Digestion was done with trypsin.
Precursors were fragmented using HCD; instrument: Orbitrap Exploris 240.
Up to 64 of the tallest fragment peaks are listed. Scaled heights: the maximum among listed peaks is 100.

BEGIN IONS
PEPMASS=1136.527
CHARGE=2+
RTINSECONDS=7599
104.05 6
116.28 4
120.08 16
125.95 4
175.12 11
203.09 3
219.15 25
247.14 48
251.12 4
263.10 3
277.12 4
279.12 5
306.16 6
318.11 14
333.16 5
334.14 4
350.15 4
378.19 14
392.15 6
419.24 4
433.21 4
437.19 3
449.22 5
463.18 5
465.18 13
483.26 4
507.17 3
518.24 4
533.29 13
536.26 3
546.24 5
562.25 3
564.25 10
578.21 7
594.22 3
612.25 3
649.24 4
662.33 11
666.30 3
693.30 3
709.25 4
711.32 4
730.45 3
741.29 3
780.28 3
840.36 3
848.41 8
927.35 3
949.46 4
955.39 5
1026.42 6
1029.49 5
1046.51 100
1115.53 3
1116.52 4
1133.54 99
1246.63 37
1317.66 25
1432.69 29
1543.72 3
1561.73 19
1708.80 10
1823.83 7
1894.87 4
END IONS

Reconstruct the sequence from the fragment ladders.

Precursor m/z = 1136.527, charge = 2+, neutral mass = 2271.039 Da.

y series, read from the C-terminus, beginning at water plus a proton (19.018):
y1 175.12: +156.10 = R
y2 306.16: +131.04 = M
y3 419.24: +113.08 = L/I
y4 533.29: +114.05 = N
y5 662.33: +129.04 = E
y6 848.41: +186.08 = W
y7 949.46: +101.05 = T
y8 1046.51: +97.05 = P
y9 1133.54: +87.03 = S
y10 1246.63: +113.09 = L/I
y11 1317.66: +71.03 = A
y12 1432.69: +115.03 = D
y13 1561.73: +129.04 = E
y14 1708.80: +147.07 = F
y15 1823.83: +115.03 = D
y16 1894.87: +71.04 = A
Delta (MH+ - last y): 377.18 = a gap that this step does not resolve

Take a proton (1.007) as the start and read the b series from the N-terminus:
b2 247.14: +246.13 = perhaps F + V (order unknown)
b3 378.19: +131.05 = M
b4 449.22: +71.03 = A
b5 564.25: +115.03 = D
b6 711.32: +147.07 = F
b7 840.36: +129.04 = E
b8 955.39: +115.03 = D
b9 1026.42: +71.03 = A

Partial sequence: {246.13}MADFEDALSPTWENLMR. Read L as L or I.

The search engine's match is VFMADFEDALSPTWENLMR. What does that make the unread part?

246.13: VF, 246.137 by calculation
Whole peptide: calculated 2271.034 Da, measured 2271.039.

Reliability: 99%
What each peak is: y8 1046.51; y9 1133.54; b2 247.14; y10 1246.63; y12 1432.69; y11 1317.66; a2 219.15; y13 1561.73; imm F 120.08; int MAD 318.11; b3 378.19; int FMAD 465.18; y4 533.29; y5 662.33; y1 175.12; b5 564.25; y14 1708.80; y6 848.41; y15 1823.83; y2 306.16; imm M 104.05; b9 1026.42; int DFE 392.15; int ADFE 463.18; int FM 279.12; b8 955.39; y8-NH3 1029.49; b4 449.22; b5-H2O 546.24; int FE 277.12; int FMA 350.15; y3 419.24; int FM-CO 251.12; b6 711.32; y16 1894.87; y7 949.46; y9-NH3 1116.52; int ADF 334.14; y9-H2O 1115.53; int DF 263.10; int MA 203.09; b7 840.36; y13-H2O 1543.72; a5 536.26; int DFED 507.17